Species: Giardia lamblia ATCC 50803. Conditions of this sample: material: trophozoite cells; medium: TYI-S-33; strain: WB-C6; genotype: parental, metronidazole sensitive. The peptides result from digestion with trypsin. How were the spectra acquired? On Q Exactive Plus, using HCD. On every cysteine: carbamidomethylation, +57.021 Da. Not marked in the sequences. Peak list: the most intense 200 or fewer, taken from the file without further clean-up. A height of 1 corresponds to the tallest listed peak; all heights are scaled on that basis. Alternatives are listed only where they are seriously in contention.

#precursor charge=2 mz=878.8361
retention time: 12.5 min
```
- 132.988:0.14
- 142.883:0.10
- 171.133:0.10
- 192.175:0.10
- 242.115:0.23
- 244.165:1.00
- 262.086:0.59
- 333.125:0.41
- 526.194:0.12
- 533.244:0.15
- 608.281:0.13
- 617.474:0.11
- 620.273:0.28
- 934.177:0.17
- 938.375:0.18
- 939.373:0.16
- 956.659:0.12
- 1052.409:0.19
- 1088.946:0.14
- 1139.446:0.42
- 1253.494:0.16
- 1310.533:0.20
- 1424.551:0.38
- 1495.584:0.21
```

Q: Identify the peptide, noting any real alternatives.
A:
  TCANGNSNGCTSCEPK (0.99)

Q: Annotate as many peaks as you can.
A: 244.165 y2 | 262.086 b2 | 333.125 b3 | 533.244 y4 | 620.273 y5 | 938.375 y8 | 939.373 y8 isotope | 1052.409 y9 | 1139.446 y10 | 1253.494 y11 | 1310.533 y12 | 1424.551 y13 | 1495.584 y14

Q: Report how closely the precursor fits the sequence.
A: m/z (calc) = 878.8378; error = -1.9 ppm.